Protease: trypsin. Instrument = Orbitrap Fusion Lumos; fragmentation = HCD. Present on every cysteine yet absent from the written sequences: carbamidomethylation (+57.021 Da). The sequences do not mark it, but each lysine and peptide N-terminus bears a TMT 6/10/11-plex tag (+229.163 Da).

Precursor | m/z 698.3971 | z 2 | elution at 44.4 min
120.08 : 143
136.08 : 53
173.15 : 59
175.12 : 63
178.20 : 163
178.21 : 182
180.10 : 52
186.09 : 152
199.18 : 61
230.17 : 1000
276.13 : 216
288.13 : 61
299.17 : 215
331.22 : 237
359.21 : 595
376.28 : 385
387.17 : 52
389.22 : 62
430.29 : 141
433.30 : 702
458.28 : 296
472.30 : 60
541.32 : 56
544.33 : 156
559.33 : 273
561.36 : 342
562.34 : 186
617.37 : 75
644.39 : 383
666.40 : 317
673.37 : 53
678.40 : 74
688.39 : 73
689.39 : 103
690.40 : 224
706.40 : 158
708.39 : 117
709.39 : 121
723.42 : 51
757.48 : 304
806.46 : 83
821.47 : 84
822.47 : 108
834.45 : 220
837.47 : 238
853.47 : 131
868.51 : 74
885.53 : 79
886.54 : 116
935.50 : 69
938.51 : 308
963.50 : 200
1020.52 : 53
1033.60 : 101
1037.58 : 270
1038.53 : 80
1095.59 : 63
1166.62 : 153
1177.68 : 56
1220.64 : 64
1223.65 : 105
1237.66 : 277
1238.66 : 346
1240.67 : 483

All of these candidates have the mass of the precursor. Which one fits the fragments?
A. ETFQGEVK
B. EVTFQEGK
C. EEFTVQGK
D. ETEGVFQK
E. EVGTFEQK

B

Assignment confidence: 0.99
Labelled peaks:
120.08,immonium F
230.17,tag ion
276.13,FQ internal
331.22,a1
359.21,b1
376.28,y1
430.29,a2
433.30,y2
458.28,b2
541.32,b3-H2O
544.33,y3-H2O
559.33,b3
562.34,y3
673.37,y4-NH3
678.40,a4
688.39,b4-H2O
689.39,p-H2O^2+
690.40,y4
706.40,b4
806.46,a5
834.45,b5
837.47,y5
935.50,a6
938.51,y6
963.50,b6
1020.52,b7
1037.58,y7